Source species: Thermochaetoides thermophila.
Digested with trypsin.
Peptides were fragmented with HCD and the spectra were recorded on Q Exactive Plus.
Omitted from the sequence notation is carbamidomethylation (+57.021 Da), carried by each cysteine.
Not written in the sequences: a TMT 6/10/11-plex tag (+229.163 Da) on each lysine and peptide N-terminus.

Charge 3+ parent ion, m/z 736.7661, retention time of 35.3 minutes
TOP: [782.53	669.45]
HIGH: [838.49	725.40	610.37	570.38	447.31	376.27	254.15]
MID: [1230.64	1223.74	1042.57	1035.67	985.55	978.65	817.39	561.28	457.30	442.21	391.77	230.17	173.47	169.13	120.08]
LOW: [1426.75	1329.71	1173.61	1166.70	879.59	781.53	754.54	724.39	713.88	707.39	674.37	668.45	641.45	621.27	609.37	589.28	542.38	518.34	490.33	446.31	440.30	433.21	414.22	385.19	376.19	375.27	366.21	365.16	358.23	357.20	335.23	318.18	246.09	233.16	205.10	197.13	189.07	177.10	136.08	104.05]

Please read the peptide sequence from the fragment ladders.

Taking the precursor at m/z 736.7661 with its charge of 3+, we get a neutral mass of 2207.276 Da.

y series from the C-terminal end, starting value H2O + H+ (19.018):
y1 376.27: +357.25 = K(+229.16)
y2 447.31: +71.04 = A
y3 610.37: +163.06 = Y
y4 725.40: +115.03 = D
y5 838.49: +113.09 = L/I
y6 985.55: +147.06 = F
y7 1042.57: +57.02 = G
y8 1173.61: +131.04 = M
y9 1230.64: +57.03 = G
y10 1329.71: +99.07 = V
y11 1426.75: +97.04 = P
Final y -> MH+: 781.53 = a gap of unknown composition

The b series is read from the N-terminus and starts from a proton (1.007):
b1 358.23: +357.22 = Q with the terminal +229.16
b2 457.30: +99.07 = V
b3 570.38: +113.08 = L/I
b4 669.45: +99.07 = V
b5 782.53: +113.08 = L/I
b6 879.59: +97.06 = P
b7 978.65: +99.06 = V
b8 1035.67: +57.02 = G
b9 1166.70: +131.03 = M
b10 1223.74: +57.04 = G

Record: peptide QVLVIPVGMGFLDYAK, matched; mass 2207.279 Da, calculated. These steps cannot tell L from I.

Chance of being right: 99%
Ions assigned:
Imm-M 104.05
Imm-F 120.08
Imm-Y 136.08
internal PV-CO 169.13
internal GF-CO 177.10
internal GM 189.07
internal PV 197.13
internal GF 205.10
tag ion 230.17
internal GMG 246.09
internal PVG 254.15
internal GFL 318.18
b1 358.23
internal FLD 376.19
y1 376.27
internal PVGM 385.19
internal GFLD 433.21
internal PVGMG 442.21
y2 447.31
b2 457.30
a3 542.38
b3 570.38
internal PVGMGF 589.28
y3 610.37
a4 641.45
b4 669.45
y4-H2O 707.39
y11²⁺ 713.88
y4 725.40
a5 754.54
b5 782.53
y5 838.49
b6 879.59
b7 978.65
y6 985.55
b8 1035.67
y7 1042.57
b9 1166.70
y8 1173.61
b10 1223.74
y9 1230.64
y10 1329.71
y11 1426.75